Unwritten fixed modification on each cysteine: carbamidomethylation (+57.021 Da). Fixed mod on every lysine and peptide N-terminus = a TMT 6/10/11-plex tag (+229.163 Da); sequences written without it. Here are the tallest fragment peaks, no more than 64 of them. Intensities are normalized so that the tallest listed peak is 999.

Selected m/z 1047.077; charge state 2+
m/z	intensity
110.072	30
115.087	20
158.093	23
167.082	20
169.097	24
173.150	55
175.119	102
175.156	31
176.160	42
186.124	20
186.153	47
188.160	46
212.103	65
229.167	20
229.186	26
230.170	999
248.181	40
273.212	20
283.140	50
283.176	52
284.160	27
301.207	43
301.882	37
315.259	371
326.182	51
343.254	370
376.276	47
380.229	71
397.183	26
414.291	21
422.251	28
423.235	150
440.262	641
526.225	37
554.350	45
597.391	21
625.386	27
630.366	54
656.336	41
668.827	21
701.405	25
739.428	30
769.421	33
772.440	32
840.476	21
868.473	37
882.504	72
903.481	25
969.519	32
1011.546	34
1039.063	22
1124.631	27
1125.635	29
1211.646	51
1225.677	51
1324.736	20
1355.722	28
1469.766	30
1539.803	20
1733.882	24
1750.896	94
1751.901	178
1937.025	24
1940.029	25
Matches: {"LPNANETLELLSEPPAR": "99%"}
PTMs: only the fixed ones
Theoretical neutral mass: 2092.1367 Da
Protein's organism: Mus musculus
Precursor neutral mass: 2092.139 Da
Assigned peaks: 175.119 y(1), 440.262 y(4), 656.336 y(6), 769.421 y(7), 882.504 y(8), 1011.546 y(9), 1124.631 y(10), 1225.677 y(11), 1539.803 y(14), 1750.896 y(16), 343.254 b(1), 554.350 b(3), 625.386 b(4), 739.428 b(5), 868.473 b(6), 969.519 b(7), 1211.646 b(9), 1324.736 b(10), 158.093 y(1)-NH3, 326.182 y(3)-NH3, 422.251 y(4)-H2O, 423.235 y(4)-NH3, 315.259 a(1), 597.391 a(4), 840.476 a(6), 169.097 int. PA, 212.103 int. PN, 283.140 int. PNA, 397.183 int. PNAN, 526.225 int. PNANE, 230.170 whole tag, 1125.635 y(10) M+1, 1751.901 y(16) M+1

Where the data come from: Sampled organism(s): Mus musculus. Conditions of this sample: material: heart; mixed conditions: sexes and strains or genotypes in one TMT set; fraction: 3. Digested with trypsin. The fragmentation method was HCD, and the measurements were made on Q Exactive HF.